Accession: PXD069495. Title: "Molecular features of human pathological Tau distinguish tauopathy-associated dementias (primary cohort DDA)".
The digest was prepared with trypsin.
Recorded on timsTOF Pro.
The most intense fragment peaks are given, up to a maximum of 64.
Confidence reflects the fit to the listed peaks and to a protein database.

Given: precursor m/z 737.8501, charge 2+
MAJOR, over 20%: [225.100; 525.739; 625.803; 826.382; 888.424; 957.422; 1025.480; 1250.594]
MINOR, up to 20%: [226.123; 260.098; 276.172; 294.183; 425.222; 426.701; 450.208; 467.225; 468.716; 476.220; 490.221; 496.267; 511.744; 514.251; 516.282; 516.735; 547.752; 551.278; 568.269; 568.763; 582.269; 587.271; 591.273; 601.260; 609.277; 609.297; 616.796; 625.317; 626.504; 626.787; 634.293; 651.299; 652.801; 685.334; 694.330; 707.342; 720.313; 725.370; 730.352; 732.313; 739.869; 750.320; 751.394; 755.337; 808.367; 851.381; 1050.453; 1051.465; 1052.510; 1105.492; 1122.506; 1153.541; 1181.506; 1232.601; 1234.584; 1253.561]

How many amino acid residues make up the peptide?
12 residues in total.

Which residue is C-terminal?
K, lysine.

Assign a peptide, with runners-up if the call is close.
{"SHPQHYTQAMFK": "99%"}

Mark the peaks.
225.100 [b2]; 294.183 [y2]; 425.222 [y3]; 450.208 [b4]; 490.221 [b8++]; 496.267 [y4]; 516.735 [b9-H2O++]; 525.739 [b9++]; 568.269 [y9-H2O++]; 568.763 [y9-NH3++]; 587.271 [b5]; 591.273 [b10++]; 616.796 [y10-H2O++]; 625.803 [y10++]; 685.334 [y11-H2O++]; 694.330 [y11++]; 707.342 [y6-H2O]; 725.370 [y6]; 732.313 [b6-H2O]; 750.320 [b6]; 851.381 [b7]; 888.424 [y7]; 1025.480 [y8]; 1153.541 [y9]; 1181.506 [b10]; 1232.601 [y10-H2O]; 1250.594 [y10]

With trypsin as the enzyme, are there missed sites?
Missed sites: 0.